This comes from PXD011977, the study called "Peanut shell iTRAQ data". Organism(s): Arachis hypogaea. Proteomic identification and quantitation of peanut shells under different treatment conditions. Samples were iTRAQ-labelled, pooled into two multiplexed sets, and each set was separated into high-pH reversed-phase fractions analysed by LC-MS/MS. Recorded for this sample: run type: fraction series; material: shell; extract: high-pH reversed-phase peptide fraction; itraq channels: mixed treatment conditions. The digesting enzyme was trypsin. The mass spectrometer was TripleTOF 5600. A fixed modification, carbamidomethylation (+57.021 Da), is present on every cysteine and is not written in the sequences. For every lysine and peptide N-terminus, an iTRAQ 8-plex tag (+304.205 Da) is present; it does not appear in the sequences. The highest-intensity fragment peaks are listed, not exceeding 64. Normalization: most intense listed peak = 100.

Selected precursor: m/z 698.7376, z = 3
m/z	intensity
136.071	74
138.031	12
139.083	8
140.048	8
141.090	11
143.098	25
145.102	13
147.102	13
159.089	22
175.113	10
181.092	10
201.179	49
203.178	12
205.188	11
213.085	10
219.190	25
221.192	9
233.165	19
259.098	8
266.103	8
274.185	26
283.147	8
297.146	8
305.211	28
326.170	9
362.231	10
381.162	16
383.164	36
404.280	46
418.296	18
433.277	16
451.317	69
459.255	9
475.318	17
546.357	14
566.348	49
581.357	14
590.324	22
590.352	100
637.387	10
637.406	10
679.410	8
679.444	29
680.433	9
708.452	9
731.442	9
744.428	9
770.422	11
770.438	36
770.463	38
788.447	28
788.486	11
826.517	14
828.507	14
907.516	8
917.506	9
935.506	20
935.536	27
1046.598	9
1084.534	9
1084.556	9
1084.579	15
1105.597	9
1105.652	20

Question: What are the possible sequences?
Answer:
#1 VADPTFIGYFIDK, 99%

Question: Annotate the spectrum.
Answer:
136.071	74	unknown
138.031	12	unknown
139.083	8	unknown
140.048	8	unknown
141.090	11	unknown
143.098	25	unknown
145.102	13	unknown
147.102	13	unknown
159.089	22	unknown
175.113	10	unknown
181.092	10	unknown
201.179	49	unknown
203.178	12	unknown
205.188	11	unknown
213.085	10	unknown
219.190	25	unknown
221.192	9	unknown
233.165	19	unknown
259.098	8	unknown
266.103	8	unknown
274.185	26	unknown
283.147	8	unknown
297.146	8	unknown
305.211	28	whole tag
326.170	9	unknown
362.231	10	unknown
381.162	16	unknown
383.164	36	unknown
404.280	46	b1
418.296	18	unknown
433.277	16	unknown
451.317	69	y1
459.255	9	unknown
475.318	17	b2
546.357	14	unknown
566.348	49	y2
581.357	14	unknown
590.324	22	unknown
590.352	100	b3
637.387	10	unknown
637.406	10	unknown
679.410	8	unknown
679.444	29	unknown
680.433	9	unknown
708.452	9	unknown
731.442	9	unknown
744.428	9	unknown
770.422	11	unknown
770.438	36	b5-H2O
770.463	38	unknown
788.447	28	b5
788.486	11	unknown
826.517	14	unknown
828.507	14	unknown
907.516	8	a6
917.506	9	b6-H2O
935.506	20	b6
935.536	27	unknown
1046.598	9	y6
1084.534	9	unknown
1084.556	9	unknown
1084.579	15	unknown
1105.597	9	b8
1105.652	20	unknown

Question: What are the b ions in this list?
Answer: b1, b2, b3, b5, b6 and b8.